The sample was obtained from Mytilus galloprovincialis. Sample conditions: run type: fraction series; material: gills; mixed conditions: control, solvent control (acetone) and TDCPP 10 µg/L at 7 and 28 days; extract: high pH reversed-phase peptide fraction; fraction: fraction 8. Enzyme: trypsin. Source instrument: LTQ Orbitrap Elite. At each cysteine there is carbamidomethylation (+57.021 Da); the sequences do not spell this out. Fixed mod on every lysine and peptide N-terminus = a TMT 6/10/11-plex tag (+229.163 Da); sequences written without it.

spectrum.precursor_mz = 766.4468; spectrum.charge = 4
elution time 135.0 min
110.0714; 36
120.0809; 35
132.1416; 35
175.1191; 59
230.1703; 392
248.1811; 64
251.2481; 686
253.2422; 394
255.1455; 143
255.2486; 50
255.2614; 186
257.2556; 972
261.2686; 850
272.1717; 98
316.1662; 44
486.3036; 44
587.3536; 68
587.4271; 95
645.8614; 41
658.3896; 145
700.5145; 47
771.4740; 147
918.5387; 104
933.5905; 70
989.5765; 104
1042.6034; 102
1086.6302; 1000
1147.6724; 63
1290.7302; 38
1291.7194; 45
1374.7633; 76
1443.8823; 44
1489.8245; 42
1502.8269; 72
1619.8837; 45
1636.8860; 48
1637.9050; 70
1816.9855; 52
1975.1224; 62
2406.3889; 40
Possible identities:
* KITCQSGGISEKPAFLATLTPR (99%)
Modified residues: only the fixed ones
Chemical formula: C128[13C]12H235N32[15N]3O38S
Calculated monoisotopic mass: 3061.7567 Da
Error: +0.5 ppm
Matched intensity: 40%
Bonds covered: 13 of 21
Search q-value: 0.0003
Observed mass: 3061.758 Da
Residues whose order the peaks leave open: T3-G8, I9-E11, L19-T20
What each peak is:
y10: 1086.6302
tag ion: 230.1703
y7: 771.4740
y6: 658.3896
y2-17: 255.1455
y8: 918.5387
y9: 989.5765
y2: 272.1717
b1: 587.4271
y5: 587.3536
y1: 175.1191
b2: 700.5145
b11: 1619.8837
int(PAF): 316.1662
y11: 1443.8823
y4: 486.3036
b8(2+): 645.8614
b8: 1290.7302
Imm-F: 120.0809